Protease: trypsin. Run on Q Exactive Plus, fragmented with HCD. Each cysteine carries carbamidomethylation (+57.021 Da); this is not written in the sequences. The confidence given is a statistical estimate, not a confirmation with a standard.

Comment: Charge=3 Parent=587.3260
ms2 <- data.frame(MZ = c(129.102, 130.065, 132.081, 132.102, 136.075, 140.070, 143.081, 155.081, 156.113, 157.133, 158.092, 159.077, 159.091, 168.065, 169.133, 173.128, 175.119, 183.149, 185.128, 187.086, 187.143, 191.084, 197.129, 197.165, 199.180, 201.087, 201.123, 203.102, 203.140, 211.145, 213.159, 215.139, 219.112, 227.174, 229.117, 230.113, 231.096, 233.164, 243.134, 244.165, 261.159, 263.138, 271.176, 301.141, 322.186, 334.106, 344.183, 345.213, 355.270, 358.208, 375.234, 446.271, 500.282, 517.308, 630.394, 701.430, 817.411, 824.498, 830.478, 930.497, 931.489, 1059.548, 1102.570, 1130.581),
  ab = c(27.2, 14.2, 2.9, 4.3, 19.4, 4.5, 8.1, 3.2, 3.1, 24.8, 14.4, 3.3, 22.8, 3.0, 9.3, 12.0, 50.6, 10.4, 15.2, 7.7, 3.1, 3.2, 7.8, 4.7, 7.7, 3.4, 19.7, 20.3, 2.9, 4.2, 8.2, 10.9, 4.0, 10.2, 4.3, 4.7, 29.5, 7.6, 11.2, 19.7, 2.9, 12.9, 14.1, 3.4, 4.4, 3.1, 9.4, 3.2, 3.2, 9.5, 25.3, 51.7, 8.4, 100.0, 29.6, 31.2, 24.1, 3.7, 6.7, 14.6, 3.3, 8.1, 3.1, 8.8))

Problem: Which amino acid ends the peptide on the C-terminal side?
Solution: Arginine, written R.

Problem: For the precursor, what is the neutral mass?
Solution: 1758.956 Da. Working: subtract the proton mass 1.00728 from the m/z, then multiply by 3.

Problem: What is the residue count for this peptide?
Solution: 16 residues long.

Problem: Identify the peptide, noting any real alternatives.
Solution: KLLESMDLEAIAASLR [almost certain]

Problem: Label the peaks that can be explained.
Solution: 143.08 (int AA), 157.13 (int AI-CO), 158.09 (y1-NH3), 159.08 (int AS), 169.13 (b3-H2O(2+)), 173.13 (int SL-CO), 175.12 (y1), 185.13 (int AI), 199.18 (int LL-CO), 201.09 (int EA), 201.12 (int SL), 215.14 (int LE-CO), 227.17 (int LL), 229.12 (int DL), 230.11 (int AAS), 243.13 (int LE), 271.18 (y2-NH3), 334.11 (int SMD), 355.27 (b3), 358.21 (y3-NH3), 375.23 (y3), 446.27 (y4), 500.28 (y5-NH3), 517.31 (y5), 630.39 (y6), 701.43 (y7), 817.41 (b7), 830.48 (y8), 930.50 (b8), 1059.55 (b9), 1130.58 (b10)

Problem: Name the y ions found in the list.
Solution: y1, y3, y4, y5, y6, y7 and y8.